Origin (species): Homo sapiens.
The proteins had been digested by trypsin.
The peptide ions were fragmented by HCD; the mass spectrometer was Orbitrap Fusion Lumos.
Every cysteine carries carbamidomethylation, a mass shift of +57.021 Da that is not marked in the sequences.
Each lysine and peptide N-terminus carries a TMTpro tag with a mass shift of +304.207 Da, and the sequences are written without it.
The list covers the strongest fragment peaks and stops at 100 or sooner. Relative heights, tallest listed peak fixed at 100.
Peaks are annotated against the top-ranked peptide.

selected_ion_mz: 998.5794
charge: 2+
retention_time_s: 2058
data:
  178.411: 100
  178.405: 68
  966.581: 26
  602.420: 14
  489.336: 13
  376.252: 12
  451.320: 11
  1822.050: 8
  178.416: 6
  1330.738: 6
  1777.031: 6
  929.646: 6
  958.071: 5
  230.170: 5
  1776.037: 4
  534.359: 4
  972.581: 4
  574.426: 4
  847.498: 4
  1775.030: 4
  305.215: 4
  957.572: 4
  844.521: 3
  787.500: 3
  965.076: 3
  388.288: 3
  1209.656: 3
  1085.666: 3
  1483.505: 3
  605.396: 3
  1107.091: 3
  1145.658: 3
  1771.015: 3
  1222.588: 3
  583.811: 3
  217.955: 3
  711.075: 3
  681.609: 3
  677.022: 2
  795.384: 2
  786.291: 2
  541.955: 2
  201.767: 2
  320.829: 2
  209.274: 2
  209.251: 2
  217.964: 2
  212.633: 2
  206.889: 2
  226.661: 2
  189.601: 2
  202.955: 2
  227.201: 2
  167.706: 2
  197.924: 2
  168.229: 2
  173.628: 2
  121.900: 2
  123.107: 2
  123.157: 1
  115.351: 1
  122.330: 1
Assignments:
y1 +K: 451.320
y8: 1209.656
b1 +A: 376.252
b2 +L: 489.336
b3 +I: 602.420
b5 +GQ: 787.500
b6 +G: 844.521
b7 +Q: 972.581
b8 +L: 1085.666
y2-CH4SO: 534.359
y3-CH4SO: 605.396
y5-CH4SO: 847.498
y8-CH4SO: 1145.658
y10-CH4SO: 1330.738
a3: 574.426
prec-CH4SO²⁺: 966.581
intact tag: 305.215
Suggested sequence: ALIGQGQLNQAM(+15.99)K, almost certain, 99%
Backbone bonds with an ion: 8 of 12
Taxon: Homo sapiens
Precursor neutral mass: 1995.144 Da
Order not fixed by the main ion series: G4-Q5, N9-M12